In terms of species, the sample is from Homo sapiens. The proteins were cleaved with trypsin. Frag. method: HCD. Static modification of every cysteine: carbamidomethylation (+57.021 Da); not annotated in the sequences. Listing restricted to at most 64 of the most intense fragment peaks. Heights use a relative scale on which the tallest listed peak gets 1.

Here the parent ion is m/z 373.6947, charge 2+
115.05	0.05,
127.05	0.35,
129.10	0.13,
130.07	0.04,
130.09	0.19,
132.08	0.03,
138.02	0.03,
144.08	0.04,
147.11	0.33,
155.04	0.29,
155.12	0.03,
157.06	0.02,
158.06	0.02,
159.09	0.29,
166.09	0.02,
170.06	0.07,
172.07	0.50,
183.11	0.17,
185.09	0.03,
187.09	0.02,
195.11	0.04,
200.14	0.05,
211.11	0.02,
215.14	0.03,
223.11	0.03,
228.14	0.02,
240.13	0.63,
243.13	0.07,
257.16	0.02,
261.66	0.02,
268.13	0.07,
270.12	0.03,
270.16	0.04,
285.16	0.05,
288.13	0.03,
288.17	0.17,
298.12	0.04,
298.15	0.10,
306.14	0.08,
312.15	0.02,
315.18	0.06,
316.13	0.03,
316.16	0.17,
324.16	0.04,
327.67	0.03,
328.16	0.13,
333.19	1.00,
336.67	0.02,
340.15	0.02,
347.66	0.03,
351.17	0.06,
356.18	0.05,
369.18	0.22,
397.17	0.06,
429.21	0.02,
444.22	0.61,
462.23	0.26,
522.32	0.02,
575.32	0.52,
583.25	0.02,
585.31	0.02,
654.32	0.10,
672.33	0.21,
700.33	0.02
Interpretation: GNLEWK (confidence 90%)
Elemental formula: C34H51N9O10; Theoretical neutral mass: 745.3759 Da; Precursor error: -1.4 ppm; Taxon: Homo sapiens; Observed mass: 745.375 Da
Peak annotations:
- y1-H2O, 129.10
- y1-NH3, 130.09
- a2, 144.08
- y1, 147.11
- b2-NH3, 155.04
- W immonium, 159.09
- b2, 172.07
- internal NL-CO, 200.14
- internal LE-CO, 215.14
- internal NL, 228.14
- internal LE, 243.13
- a3, 257.16
- b3-NH3, 268.13
- b3, 285.16
- internal EW-CO, 288.13
- internal EW-H2O, 298.12
- y2-H2O, 315.18
- internal EW, 316.13
- y2-NH3, 316.16
- y2, 333.19
- y5-NH3++, 336.67
- b4-NH3, 397.17
- internal LEW, 429.21
- y3-H2O, 444.22
- y3, 462.23
- y4, 575.32
- b5-NH3, 583.25
- y5-NH3, 672.33